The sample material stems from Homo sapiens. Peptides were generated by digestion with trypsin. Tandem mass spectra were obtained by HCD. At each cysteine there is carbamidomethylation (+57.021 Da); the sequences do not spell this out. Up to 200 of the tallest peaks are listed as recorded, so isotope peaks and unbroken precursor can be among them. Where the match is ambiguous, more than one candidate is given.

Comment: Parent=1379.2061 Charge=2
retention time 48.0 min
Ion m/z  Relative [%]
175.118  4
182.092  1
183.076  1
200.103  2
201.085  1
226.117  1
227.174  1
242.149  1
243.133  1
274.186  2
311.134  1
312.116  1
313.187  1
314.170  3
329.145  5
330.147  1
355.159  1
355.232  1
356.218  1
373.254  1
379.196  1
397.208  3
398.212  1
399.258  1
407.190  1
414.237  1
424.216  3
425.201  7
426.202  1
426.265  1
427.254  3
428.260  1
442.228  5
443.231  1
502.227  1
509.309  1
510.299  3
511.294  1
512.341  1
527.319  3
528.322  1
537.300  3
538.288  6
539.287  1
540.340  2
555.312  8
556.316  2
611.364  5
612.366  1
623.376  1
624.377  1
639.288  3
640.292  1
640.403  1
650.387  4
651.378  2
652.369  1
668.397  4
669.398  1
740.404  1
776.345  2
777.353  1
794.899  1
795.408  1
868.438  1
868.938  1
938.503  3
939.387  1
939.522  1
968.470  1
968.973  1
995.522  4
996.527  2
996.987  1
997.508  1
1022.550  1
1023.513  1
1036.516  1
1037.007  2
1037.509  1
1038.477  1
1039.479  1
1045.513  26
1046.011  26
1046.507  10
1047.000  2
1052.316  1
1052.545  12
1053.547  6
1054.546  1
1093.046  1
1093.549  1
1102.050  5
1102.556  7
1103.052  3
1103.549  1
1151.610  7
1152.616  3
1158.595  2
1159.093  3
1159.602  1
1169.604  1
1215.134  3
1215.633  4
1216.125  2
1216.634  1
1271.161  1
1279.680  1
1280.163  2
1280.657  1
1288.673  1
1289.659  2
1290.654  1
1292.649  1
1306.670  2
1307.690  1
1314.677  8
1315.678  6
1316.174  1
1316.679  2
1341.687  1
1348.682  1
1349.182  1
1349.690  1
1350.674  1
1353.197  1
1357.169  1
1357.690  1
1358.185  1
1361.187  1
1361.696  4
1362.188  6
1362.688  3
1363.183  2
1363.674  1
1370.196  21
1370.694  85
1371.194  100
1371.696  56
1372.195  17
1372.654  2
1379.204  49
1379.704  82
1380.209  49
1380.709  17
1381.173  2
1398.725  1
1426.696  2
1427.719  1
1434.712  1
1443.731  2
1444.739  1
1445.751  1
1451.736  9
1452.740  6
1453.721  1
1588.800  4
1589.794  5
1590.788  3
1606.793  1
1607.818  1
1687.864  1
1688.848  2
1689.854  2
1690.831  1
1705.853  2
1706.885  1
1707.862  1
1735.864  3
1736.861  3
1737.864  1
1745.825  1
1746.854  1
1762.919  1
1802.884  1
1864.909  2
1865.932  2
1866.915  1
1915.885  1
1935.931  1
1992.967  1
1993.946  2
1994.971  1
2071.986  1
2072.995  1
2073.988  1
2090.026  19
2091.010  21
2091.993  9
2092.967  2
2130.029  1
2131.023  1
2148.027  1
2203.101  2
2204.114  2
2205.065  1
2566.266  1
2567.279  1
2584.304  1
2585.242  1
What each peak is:
y1: 175.118
b2-H2O: 182.092
b2-NH3: 183.076
b2: 200.103
int(AE): 201.085
int(PGA): 226.117
int(LL): 227.174
int(EL): 243.133
y2: 274.186
b3-H2O: 311.134
b3-NH3: 312.116
int(AEL): 314.170
b3: 329.145
b3 isotope: 330.147
int(PGAE): 355.159
int(ELL): 356.218
y3: 373.254
a4: 414.237
b4-H2O: 424.216
b4-NH3: 425.201
b4-NH3 isotope: 426.202
int(AELL): 427.254
int(AELL) isotope: 428.260
b4: 442.228
b4 isotope: 443.231
int(PGAEF): 502.227
a5: 527.319
a5 isotope: 528.322
b5-H2O: 537.300
b5-NH3: 538.288
b5-NH3 isotope: 539.287
b5: 555.312
b5 isotope: 556.316
y5: 611.364
y5 isotope: 612.366
int(PGAEFH): 639.288
int(PGAEFH) isotope: 640.292
a6: 640.403
b6-H2O: 650.387
b6-NH3: 651.378
b6: 668.397
b6 isotope: 669.398
y6: 740.404
y14++: 794.899
y15++: 868.438
y15++ isotope: 868.938
y8: 938.503
y17++: 968.470
y17++ isotope: 968.973
y9: 995.522
y9 isotope: 996.527
y18++: 996.987
b10: 1022.550
y19-H2O++: 1036.516
y19-NH3++: 1037.007
y19-NH3++ isotope: 1037.509
y19++: 1045.513
y19++ isotope: 1046.011
y19++ 2nd isotope: 1046.507
y19++ 3rd isotope: 1047.000
y10: 1052.545
y10 isotope: 1053.547
y10 2nd isotope: 1054.546
y20-H2O++: 1093.046
y20-H2O++ isotope: 1093.549
y20++: 1102.050
y20++ isotope: 1102.556
y20++ 2nd isotope: 1103.052
y20++ 3rd isotope: 1103.549
y11: 1151.610
y11 isotope: 1152.616
y21++: 1158.595
y21++ isotope: 1159.093
y21++ 2nd isotope: 1159.602
b11: 1169.604
y22++: 1215.134
y22++ isotope: 1215.633
y22++ 2nd isotope: 1216.125
y22++ 3rd isotope: 1216.634
y23-NH3++: 1271.161
b12-H2O: 1288.673
b12-NH3: 1289.659
b12-NH3 isotope: 1290.654
b12: 1306.670
y12: 1314.677
y12 isotope: 1315.678
y12 2nd isotope: 1316.679
p-H2O++: 1370.196
p-NH3++: 1370.694
p-NH3++ isotope: 1371.194
p-NH3++ 2nd isotope: 1371.696
p-NH3++ 3rd isotope: 1372.195
p++: 1379.204
p++ isotope: 1379.704
p++ 2nd isotope: 1380.209
p++ 3rd isotope: 1380.709
b13-NH3: 1426.696
y13-NH3: 1434.712
b13: 1443.731
b13 isotope: 1444.739
b13 2nd isotope: 1445.751
y13: 1451.736
y13 isotope: 1452.740
y14: 1588.800
y14 isotope: 1589.794
y14 2nd isotope: 1590.788
b14: 1606.793
b15-H2O: 1687.864
b15-NH3: 1688.848
b15-NH3 isotope: 1689.854
b15: 1705.853
y15: 1735.864
y15 isotope: 1736.861
y15 2nd isotope: 1737.864
b17-NH3: 1802.884
y16: 1864.909
y17: 1935.931
y18: 1992.967
y19-H2O: 2071.986
y19-NH3: 2072.995
y19-NH3 isotope: 2073.988
y19: 2090.026
b20-NH3: 2130.029
b20-NH3 isotope: 2131.023
y20: 2203.101
y20 isotope: 2204.114
b24-NH3: 2566.266
b24-NH3 isotope: 2567.279
Plausible peptides:
- QAELLLPGAEFHHYVGGPTETHVVR (confidence 99%)
Calculated monoisotopic mass: 2756.4034 Da
From protein: Tripeptidyl-peptidase 1 (TPP1, O14773)
Location: 128-152
Organism: Homo sapiens
Neutral mass: 2756.398 Da